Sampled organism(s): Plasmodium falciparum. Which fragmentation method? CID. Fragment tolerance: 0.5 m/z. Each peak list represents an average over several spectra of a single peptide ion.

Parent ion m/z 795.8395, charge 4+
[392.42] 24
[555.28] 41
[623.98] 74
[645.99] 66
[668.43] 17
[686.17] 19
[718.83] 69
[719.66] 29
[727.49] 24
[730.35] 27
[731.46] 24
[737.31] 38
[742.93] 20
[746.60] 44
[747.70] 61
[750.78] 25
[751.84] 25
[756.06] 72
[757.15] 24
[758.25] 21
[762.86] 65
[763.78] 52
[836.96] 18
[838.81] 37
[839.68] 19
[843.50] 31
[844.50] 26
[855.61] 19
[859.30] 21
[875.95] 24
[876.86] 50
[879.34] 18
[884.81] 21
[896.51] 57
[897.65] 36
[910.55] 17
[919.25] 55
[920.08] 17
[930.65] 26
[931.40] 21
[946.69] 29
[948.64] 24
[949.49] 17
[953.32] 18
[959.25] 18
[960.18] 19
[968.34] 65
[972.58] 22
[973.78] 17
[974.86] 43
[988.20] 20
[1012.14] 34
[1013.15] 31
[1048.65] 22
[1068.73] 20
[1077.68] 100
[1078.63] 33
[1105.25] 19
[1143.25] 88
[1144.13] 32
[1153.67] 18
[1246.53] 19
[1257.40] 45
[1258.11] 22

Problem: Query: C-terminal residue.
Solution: Lysine [K].

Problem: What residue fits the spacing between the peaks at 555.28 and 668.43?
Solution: Peak-to-peak difference 113.15; matches leucine or isoleucine (L/I), residue mass 113.08.

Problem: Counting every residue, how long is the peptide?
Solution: Peptide length = 24 residues.

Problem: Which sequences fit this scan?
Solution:
- REEWEIENC(cam)PS(ph)EEKQEMIDIYMNK (confidence 0.99)

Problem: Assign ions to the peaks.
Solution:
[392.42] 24 [y3 or y6++]
[555.28] 41 [y4]
[623.98] 74 [b9++]
[645.99] 66 [y15+++]
[668.43] 17 [y5]
[686.17] 19 [?]
[718.83] 69 [b16+++]
[719.66] 29 [?]
[727.49] 24 [?]
[730.35] 27 [b5]
[731.46] 24 [?]
[737.31] 38 [y17+++]
[742.93] 20 [?]
[746.60] 44 [?]
[747.70] 61 [?]
[750.78] 25 [?]
[751.84] 25 [?]
[756.06] 72 [b11++]
[757.15] 24 [?]
[758.25] 21 [?]
[762.86] 65 [?]
[763.78] 52 [?]
[836.96] 18 [?]
[838.81] 37 [?]
[839.68] 19 [?]
[843.50] 31 [b6]
[844.50] 26 [?]
[855.61] 19 [?]
[859.30] 21 [?]
[875.95] 24 [?]
[876.86] 50 [?]
[879.34] 18 [?]
[884.81] 21 [b13++]
[896.51] 57 [y7]
[897.65] 36 [y7 iso1]
[910.55] 17 [?]
[919.25] 55 [y14++ or y15-H3PO4++]
[920.08] 17 [?]
[930.65] 26 [b21+++]
[931.40] 21 [?]
[946.69] 29 [?]
[948.64] 24 [?]
[949.49] 17 [?]
[953.32] 18 [?]
[959.25] 18 [?]
[960.18] 19 [?]
[968.34] 65 [y15++]
[972.58] 22 [b7]
[973.78] 17 [?]
[974.86] 43 [?]
[988.20] 20 [?]
[1012.14] 34 [?]
[1013.15] 31 [?]
[1048.65] 22 [?]
[1068.73] 20 [?]
[1077.68] 100 [b16++]
[1078.63] 33 [?]
[1105.25] 19 [y17++]
[1143.25] 88 [b17++]
[1144.13] 32 [?]
[1153.67] 18 [?]
[1246.53] 19 [b9]
[1257.40] 45 [b19++]
[1258.11] 22 [?]

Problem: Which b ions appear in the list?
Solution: b5, b6, b7, b9, b11, b13, b16, b17, b19 and b21.

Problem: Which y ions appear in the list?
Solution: y4, y5, y7, y15 and y17.

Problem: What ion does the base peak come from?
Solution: m/z: 1077.68 | Ion: b16++ | Description: the first 16 residues (REEWEIENCPSEEKQE), charge 2+

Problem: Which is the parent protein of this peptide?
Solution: Vacuolar iron transporter (VIT, Q8I5I0), residues 112 to 135.